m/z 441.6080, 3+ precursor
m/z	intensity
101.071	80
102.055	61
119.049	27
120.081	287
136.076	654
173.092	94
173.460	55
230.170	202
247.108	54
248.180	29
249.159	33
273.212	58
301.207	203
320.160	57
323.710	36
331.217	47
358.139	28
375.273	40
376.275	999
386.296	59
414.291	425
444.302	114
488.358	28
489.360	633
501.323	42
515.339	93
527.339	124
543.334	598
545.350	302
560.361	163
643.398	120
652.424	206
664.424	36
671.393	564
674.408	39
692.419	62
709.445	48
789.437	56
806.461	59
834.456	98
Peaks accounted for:
376.275,y1+ +K[TMT6plex]
489.360,y2+ +L
652.424,y3+ +Y
301.207,b1+ +[TMT6plex]-A
414.291,b2+ +L
543.334,b3+ +E
671.393,b4+ +Q
834.456,b5+ +Y
273.212,a1+
386.296,a2+
515.339,a3+
643.398,a4+
806.461,a5+
101.071,immonium Q
102.055,immonium E
136.076,immonium Y
230.170,whole tag
Call: [TMT6plex]-ALEQYLK[TMT6plex] [98%]
Modifications: a TMT 6/10/11-plex tag on the N-terminus and a TMT 6/10/11-plex tag on K7 | Precursor mass error: +0.8 ppm | Organism: Homo sapiens | Order not fixed by the main ion series: none

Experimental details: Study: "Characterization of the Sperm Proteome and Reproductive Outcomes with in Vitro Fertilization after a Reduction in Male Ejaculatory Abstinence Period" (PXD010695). Organism: Homo sapiens. The sample: material: sperm from semen; clinical group: normal. Protease used: trypsin. The spectra come from Orbitrap Fusion, and fragmentation was by HCD.